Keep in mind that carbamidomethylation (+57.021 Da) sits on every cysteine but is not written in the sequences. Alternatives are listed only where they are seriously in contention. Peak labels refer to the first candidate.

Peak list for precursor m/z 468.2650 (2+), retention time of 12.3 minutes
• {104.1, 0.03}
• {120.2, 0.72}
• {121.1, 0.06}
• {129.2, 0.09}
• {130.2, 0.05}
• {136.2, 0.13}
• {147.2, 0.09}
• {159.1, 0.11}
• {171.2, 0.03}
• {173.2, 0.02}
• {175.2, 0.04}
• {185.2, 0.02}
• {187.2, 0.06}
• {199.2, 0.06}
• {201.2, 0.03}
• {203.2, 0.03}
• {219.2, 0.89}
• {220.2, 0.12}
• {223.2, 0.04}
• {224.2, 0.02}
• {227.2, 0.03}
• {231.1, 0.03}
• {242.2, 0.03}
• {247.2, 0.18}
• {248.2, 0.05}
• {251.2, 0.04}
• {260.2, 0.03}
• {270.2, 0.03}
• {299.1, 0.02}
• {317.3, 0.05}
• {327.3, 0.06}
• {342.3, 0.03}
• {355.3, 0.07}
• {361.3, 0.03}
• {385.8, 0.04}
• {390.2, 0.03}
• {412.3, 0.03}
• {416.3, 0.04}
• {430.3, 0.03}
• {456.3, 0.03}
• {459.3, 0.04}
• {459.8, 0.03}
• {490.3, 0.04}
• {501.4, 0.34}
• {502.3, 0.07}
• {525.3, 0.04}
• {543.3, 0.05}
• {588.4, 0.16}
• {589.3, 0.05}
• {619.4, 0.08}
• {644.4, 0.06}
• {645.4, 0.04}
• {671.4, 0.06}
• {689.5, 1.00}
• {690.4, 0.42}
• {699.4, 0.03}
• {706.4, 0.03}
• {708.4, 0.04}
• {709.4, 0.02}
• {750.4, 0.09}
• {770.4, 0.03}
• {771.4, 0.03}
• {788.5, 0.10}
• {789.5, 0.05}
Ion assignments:
* 129.2 = y1-H2O
* 147.2 = y1
* 219.2 = a2
* 247.2 = b2
* 260.2 = y2
* 317.3 = y3
* 501.4 = y5
* 502.3 = y5 isotope
* 588.4 = y6
* 589.3 = y6 isotope
* 619.4 = b6
* 671.4 = y7-H2O
* 689.5 = y7
* 690.4 = y7 isotope
* 788.5 = y8
Leading candidate: FVTSPSGIK 0.99
PTMs: none | Molecular formula: C43H70N10O13 | Precursor error: +3.3 ppm | Cleavages seen: 7 of 8 | Protein match: Putative [LysW]-aminoadipate/[LysW]-glutamate kinase (lysZ, A9A1K7) | Protein positions: 54-62 | Organism: Nitrosopumilus maritimus | Stretches of unproven order: P5-S6

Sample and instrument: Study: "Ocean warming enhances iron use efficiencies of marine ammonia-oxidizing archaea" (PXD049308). The origin of the sample is Nitrosopumilus maritimus SCM1. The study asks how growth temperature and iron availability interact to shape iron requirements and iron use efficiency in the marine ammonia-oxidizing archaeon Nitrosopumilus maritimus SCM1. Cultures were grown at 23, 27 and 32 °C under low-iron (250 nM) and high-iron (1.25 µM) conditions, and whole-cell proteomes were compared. Experimental condition: strain: SCM1; material: whole cells; medium: trace metal clean medium with 1 mM ammonia. The proteins had been digested by trypsin. The measurements were made on Orbitrap Fusion. The fragment scans are low resolution (about ±0.5 m/z).